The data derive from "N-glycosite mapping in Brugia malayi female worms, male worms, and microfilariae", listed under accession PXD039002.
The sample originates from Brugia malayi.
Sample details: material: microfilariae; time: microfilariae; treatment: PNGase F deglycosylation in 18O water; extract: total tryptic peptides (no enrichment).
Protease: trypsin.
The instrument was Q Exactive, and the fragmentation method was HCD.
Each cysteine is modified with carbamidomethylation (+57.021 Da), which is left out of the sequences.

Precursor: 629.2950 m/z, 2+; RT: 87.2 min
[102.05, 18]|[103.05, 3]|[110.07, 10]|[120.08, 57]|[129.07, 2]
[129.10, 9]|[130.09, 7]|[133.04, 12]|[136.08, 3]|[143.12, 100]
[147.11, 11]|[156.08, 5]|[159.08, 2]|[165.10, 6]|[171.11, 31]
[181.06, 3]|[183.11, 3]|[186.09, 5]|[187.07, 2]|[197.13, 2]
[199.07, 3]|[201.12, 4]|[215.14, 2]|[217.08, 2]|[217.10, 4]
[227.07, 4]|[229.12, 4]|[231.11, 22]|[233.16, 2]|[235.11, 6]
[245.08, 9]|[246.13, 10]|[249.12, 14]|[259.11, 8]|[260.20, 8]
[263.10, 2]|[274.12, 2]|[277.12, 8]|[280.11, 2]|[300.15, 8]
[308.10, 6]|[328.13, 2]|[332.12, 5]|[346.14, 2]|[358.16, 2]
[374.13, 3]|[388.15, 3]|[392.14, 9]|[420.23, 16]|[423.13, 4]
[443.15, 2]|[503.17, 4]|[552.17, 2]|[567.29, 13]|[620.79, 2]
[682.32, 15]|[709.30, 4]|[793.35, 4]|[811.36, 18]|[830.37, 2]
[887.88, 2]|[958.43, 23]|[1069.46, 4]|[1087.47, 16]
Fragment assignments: y1 147.11; y2 260.20; y3 420.23; y4 567.29; y5 682.32; y6 811.36; y7 958.43; y8 1087.47; b2 171.11; b3 300.15; y1-18 129.10; y1-17 130.09; y6-18 793.35; y8-18 1069.46; a2 143.12; int. ED-28 217.08; int. ED-18 227.07; int. DF-28 235.11; int. ED 245.08; int. CL-28 246.13; int. EF-28 249.12; int. EF-18 259.11; int. DF 263.10; int. CL 274.12; int. EF 277.12; int. FC-28 280.11; int. FC 308.10; int. FED-18 374.13; int. FED 392.14; int. DFC 423.13; int. EDFC 552.17; imm(E) 102.05; imm(F) 120.08; imm(C(cam)) 133.04
Plausible peptides:
- GIEFEDFCLK - confident
Elemental formula: C57H84N12O18S | Theoretical neutral mass: 1256.5747 Da | Error: +0.6 ppm | Intensity explained: 80% | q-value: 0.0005 | From protein: RNA helicase (Bma-cgh-1, A0A4E9FBG8) | Location: 36-45 | Taxon: Brugia malayi | Observed mass: 1256.575 Da